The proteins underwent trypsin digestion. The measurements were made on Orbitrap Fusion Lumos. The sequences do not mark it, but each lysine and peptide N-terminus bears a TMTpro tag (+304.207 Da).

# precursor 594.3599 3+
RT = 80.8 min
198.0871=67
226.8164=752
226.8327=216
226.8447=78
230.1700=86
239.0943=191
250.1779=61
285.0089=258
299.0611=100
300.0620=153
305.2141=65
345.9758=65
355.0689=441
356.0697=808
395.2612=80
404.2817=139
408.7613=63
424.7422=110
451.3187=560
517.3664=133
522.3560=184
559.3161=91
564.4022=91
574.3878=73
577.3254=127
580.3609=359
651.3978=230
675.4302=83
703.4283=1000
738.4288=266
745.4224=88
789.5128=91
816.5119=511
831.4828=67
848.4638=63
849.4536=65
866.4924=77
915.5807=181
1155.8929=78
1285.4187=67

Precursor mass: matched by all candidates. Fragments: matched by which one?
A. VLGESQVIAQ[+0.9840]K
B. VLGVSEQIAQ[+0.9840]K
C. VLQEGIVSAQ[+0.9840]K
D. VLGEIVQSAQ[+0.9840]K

D. Counting the matched b and y ions gives 7 for A, 6 for B, 7 for C and 11 for D.

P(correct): 99%
Ion assignments: 703.4283 [b4] | 451.3187 [y1] | 816.5119 [b5] | 580.3609 [y2] | 738.4288 [y4] | 651.3978 [y3] | 915.5807 [b6] | 404.2817 [b1] | 517.3664 [b2] | 424.7422 [y5-H2O²⁺] | 675.4302 [a4] | 866.4924 [y5] | 574.3878 [b3] | 305.2141 [whole tag] | 849.4536 [y5-NH3]